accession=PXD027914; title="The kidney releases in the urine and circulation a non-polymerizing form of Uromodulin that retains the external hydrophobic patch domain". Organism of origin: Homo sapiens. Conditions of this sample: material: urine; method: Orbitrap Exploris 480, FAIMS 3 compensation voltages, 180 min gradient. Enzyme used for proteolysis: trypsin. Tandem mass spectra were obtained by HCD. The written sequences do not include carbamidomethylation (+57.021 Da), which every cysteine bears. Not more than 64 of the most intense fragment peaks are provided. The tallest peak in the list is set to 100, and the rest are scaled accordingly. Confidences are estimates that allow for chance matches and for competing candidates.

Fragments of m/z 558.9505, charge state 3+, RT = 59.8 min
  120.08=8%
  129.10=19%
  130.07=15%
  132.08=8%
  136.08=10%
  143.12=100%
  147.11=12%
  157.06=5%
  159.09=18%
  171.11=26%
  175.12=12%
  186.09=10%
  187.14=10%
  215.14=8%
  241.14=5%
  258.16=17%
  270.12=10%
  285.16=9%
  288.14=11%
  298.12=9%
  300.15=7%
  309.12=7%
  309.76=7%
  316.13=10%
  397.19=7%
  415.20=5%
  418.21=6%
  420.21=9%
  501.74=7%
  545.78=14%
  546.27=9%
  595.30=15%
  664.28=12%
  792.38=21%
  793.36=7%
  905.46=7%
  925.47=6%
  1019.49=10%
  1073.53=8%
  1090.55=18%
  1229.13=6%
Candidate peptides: {"GLEWVANIKQ[Deamidated]DGSEK": "98%"}
Calculated monoisotopic mass: 1673.8261 Da | Precursor mass error: +2.2 ppm | Matched intensity: 70% | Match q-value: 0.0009 | Taxon: Homo sapiens
Peak annotations: y1 (147.11); y4 (420.21); y6 (664.28); y7 (792.38); y8 (905.46); y9 (1019.49); y10 (1090.55); y10^2 (545.78); y11^2 (595.30); b2 (171.11); b3 (300.15); y1-18 (129.10); y9-17^2 (501.74); y10-17 (1073.53); a2 (143.12); int(AN) (186.09); int(VAN) (285.16); int(EW-28) (288.14); int(EW-18) (298.12); int(EW) (316.13); int(EWV-18) (397.19); int(EWV) (415.20); W immonium (159.09)